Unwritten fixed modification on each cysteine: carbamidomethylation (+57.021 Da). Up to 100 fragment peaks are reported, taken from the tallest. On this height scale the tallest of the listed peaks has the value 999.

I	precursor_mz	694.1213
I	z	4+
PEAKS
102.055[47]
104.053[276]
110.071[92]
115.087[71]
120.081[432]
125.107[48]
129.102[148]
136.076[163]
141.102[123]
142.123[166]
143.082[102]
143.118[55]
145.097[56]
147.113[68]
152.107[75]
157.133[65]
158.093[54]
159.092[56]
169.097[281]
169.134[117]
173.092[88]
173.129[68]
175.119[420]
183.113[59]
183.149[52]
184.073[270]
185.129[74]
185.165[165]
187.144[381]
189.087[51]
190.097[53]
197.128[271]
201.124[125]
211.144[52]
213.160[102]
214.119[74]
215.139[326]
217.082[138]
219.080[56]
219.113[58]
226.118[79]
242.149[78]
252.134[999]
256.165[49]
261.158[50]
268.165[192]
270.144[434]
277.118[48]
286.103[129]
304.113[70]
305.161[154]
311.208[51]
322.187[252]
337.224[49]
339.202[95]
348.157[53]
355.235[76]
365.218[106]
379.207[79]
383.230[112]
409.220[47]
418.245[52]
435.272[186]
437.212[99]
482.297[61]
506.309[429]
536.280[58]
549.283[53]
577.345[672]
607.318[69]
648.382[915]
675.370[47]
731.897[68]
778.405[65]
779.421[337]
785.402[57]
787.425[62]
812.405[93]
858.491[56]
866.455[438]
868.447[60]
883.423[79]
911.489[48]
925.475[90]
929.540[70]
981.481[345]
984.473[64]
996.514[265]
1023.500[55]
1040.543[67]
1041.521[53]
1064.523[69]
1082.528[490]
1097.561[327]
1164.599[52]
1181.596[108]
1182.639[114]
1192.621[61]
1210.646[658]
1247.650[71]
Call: LTAFELVHEGIPATLVTDSMAAALFR [firm]
PTMs: none; Molecular formula: C126H201N31O37S; Monoisotopic mass: 2772.4520 Da; Error: +1.5 ppm; Cleavages seen: 17 of 25; Protein match: Methylthioribose-1-phosphate isomerase (mri-1, Q7S4G7); Species: Neurospora crassa; Precursor neutral mass: 2772.456 Da
Fragment assignments:
* 175.119 = y1 +R
* 322.187 = y2 +F
* 435.272 = y3 +L
* 506.309 = y4 +A
* 577.345 = y5 +A
* 648.382 = y6 +A
* 779.421 = y7 +M
* 866.455 = y8 +S
* 981.481 = y9 +D
* 1082.528 = y10 +T
* 1181.596 = y11 +V
* 215.139 = b2 +LT
* 675.370 = b6
* 911.489 = b8 +VH
* 1040.543 = b9 +E
* 1097.561 = b10 +G
* 549.283 = b10(2+)
* 1210.646 = b11 +I
* 158.093 = y1-NH3
* 305.161 = y2-NH3
* 418.245 = y3-NH3
* 1064.523 = y10-H2O
* 197.128 = b2-H2O
* 268.165 = b3-H2O
* 187.144 = a2
* 115.087 = internal-AA-CO
* 141.102 = internal-PA-CO
* 143.082 = internal-AA
* 145.097 = internal-TA-CO
* 157.133 = internal-AL-CO
* 169.097 = internal-PA
* 173.092 = internal-TA
* 173.129 = internal-VT-CO
* 183.113 = internal-VT-H2O
* 183.149 = internal-IP-CO
* 185.129 = internal-AL
* 185.165 = internal-LV-CO
* 189.087 = internal-TD-CO
* 201.124 = internal-VT
* 211.144 = internal-IP
* 213.160 = internal-LV
* 214.119 = internal-AAA
* 217.082 = internal-TD
* 219.080 = internal-SM
* 219.113 = internal-AF
* 252.134 = internal-PAT-H2O
* 256.165 = internal-AAL
* 261.158 = internal-LF
* 270.144 = internal-PAT
* 277.118 = internal-FE
* 286.103 = internal-TDS-H2O
* 304.113 = internal-TDS
* 339.202 = internal-GIPA
* 348.157 = internal-AFE
* 383.230 = internal-IPAT
* 437.212 = internal-HEGI
* 482.297 = internal-PATLV
* 102.055 = Imm-E
* 104.053 = Imm-M
* 110.071 = Imm-H
* 120.081 = Imm-F

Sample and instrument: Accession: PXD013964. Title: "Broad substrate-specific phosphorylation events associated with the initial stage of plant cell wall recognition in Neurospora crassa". The sample comes from Neurospora crassa. Conditions of this sample: strain: FGSC 2489; genotype: wild type; medium: Vogel's salts, pre-grown on 2% sucrose; treatment: glucomannodextrins; dose: 2 mM; time: 2 minute. Digestion protease: trypsin. The peptides were measured on Q Exactive.